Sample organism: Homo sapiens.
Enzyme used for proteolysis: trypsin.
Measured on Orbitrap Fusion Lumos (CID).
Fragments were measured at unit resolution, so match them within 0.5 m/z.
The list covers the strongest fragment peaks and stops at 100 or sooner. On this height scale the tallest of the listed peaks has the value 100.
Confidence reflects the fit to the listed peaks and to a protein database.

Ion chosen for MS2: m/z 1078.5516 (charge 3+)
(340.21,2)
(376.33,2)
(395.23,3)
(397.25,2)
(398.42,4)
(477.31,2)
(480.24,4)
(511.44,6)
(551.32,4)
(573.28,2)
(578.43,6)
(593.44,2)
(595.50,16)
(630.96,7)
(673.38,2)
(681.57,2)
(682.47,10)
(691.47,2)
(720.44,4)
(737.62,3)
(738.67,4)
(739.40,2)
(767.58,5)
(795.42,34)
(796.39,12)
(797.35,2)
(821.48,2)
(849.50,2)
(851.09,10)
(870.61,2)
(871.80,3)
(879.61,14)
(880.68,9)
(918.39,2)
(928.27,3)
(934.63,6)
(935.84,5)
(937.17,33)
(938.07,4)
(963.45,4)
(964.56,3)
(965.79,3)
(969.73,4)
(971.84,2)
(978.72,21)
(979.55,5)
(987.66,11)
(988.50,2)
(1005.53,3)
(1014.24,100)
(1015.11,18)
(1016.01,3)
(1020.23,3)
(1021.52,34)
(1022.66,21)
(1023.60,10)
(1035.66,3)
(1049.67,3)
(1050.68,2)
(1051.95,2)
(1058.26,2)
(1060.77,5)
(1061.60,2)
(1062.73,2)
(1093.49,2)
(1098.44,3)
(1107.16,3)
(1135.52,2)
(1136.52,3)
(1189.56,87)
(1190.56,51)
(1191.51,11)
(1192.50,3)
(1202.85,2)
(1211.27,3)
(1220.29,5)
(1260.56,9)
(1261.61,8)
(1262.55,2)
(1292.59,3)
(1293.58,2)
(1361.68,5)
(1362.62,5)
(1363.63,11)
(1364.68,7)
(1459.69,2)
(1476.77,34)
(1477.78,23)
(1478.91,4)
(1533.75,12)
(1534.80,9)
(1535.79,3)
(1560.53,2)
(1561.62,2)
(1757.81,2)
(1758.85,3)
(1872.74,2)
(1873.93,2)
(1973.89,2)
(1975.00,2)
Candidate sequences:
1. (+229.16)-ETLFTLDDQALGPELTAPAPEPPAEEPR	confident
Elemental formula: C141[13C]4H226N33[15N]O49
Calculated monoisotopic mass: 3232.6342 Da
Mass error: -0.4 ppm
Bond coverage: 15 of 27
Protein's organism: Homo sapiens
Neutral mass: 3232.633 Da
Order not fixed by the main ion series: E1-L3, P13-L15, P18-A19, P20-E21, P22-R28
Annotation:
795.42: y7
1021.52: y9
1189.56: y11
595.50: y11^2
1260.56: y12
630.96: y12^2
1361.68: y13
851.09: y16^2
1757.81: y17
879.61: y17^2
1035.66: y20^2
573.28: b3
720.44: b4
821.48: b5
934.63: b6
1049.67: b7
1292.59: b9
1363.63: b10
682.47: b10^2
1476.77: b11
1533.75: b12
937.17: b15^2
1973.89: b16
987.66: b16^2
1107.16: b19^2
1220.29: b21^2
978.72: b16-H2O^2
1014.24: b17-H2O^2
1062.73: b18-H2O^2
1211.27: b21-H2O^2
796.39: y7 isotope
1022.66: y9 isotope
1050.68: b7 isotope
1190.56: y11 isotope
1261.61: y12 isotope
1293.58: b9 isotope
1362.62: y13 isotope
1364.68: b10 isotope
1477.78: b11 isotope
1534.80: b12 isotope
1975.00: b16 isotope